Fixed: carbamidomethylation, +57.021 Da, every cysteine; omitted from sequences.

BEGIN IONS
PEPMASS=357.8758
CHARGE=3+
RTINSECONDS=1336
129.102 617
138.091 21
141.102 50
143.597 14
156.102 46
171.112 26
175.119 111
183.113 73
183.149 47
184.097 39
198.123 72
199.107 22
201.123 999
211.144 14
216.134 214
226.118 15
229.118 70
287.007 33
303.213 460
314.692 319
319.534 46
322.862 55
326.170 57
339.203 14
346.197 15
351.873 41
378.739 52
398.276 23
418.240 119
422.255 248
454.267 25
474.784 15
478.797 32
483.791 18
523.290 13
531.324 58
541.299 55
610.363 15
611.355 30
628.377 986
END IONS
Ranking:
1. DLSKPIDKR - 99%
Modified residues: none | Molecular formula: C46H82N14O15 | Theoretical neutral mass: 1070.6084 Da | Mass error: -2.6 ppm | Matched intensity: 79% | Backbone bonds with an ion: 8 of 8 | Protein match: WD repeat-containing protein 20 (WDR20, Q8TBZ3) | Precursor neutral mass: 1070.606 Da | Order not shown by the fragments: none
Fragment matches:
y2-NH3(2+): 143.597
y1: 175.119
int. PI-CO: 183.149
int. SK-H2O: 198.123
a2: 201.123
int. PI: 211.144
int. SK: 216.134
b2: 229.118
y2: 303.213
y5(2+): 314.692
y8(3+): 319.534
int. PID: 326.170
p-H2O(3+): 351.873
y6(2+): 378.739
y3: 418.240
y7(2+): 422.255
int. KPID: 454.267
y8(2+): 478.797
b5-H2O: 523.290
y4: 531.324
b5: 541.299
y5-H2O: 610.363
y5-NH3: 611.355
y5: 628.377

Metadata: The sample originates from Homo sapiens. The experiment used HCD for fragmentation.